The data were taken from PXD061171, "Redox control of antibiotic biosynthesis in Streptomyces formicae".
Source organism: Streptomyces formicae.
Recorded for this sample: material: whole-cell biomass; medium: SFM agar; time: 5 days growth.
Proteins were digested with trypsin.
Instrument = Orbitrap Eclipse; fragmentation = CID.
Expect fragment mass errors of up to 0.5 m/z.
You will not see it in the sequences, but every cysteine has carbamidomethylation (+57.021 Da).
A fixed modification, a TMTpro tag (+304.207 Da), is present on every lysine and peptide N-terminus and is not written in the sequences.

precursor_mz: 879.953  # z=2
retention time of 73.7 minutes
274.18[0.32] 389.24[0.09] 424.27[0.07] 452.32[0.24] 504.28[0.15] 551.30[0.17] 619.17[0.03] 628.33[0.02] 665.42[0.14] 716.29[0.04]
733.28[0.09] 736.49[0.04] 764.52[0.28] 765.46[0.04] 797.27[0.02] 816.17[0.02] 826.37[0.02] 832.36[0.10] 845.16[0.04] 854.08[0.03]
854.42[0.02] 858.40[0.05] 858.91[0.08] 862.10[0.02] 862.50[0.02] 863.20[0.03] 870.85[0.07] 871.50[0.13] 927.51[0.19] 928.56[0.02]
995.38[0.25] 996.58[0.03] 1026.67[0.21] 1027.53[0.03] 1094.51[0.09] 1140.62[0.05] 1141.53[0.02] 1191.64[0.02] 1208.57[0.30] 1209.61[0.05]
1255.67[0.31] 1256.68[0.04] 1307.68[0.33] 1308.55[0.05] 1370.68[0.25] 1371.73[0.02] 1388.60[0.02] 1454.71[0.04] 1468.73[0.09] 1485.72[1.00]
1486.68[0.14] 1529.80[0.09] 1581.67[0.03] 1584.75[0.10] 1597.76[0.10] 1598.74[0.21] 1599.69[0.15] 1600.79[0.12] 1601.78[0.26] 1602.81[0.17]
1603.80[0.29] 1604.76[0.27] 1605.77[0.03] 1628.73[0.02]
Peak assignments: 274.18 y2 +VR; 389.24 y3 +D; 504.28 y4 +D; 619.17 y5 +D; 733.28 y6 +N; 832.36 y7 +V; 995.38 y8 +Y; 1094.51 y9 +V; 1208.57 y10 +N; 1307.68 y11 +V; 452.32 b1 +F; 551.30 b2 +V; 665.42 b3 +N; 764.52 b4 +V; 927.51 b5 +Y; 1026.67 b6 +V; 1140.62 b7 +N; 1255.67 b8 +D; 1370.68 b9 +D; 1485.72 b10 +D; 1584.75 b11 +V; 716.29 y6-17; 1191.64 y10-17; 1468.73 b10-17; 424.27 a1; 736.49 a4; 870.85 precursor-18^2+; 765.46 b4 isotope; 928.56 b5 isotope; 996.58 y8 isotope; 1027.53 b6 isotope; 1141.53 b7 isotope; 1209.61 y10 isotope; 1256.68 b8 isotope; 1308.55 y11 isotope; 1371.73 b9 isotope; 1486.68 b10 isotope
Interpretation: FVNVYVNDDDVR
Reliability: very strong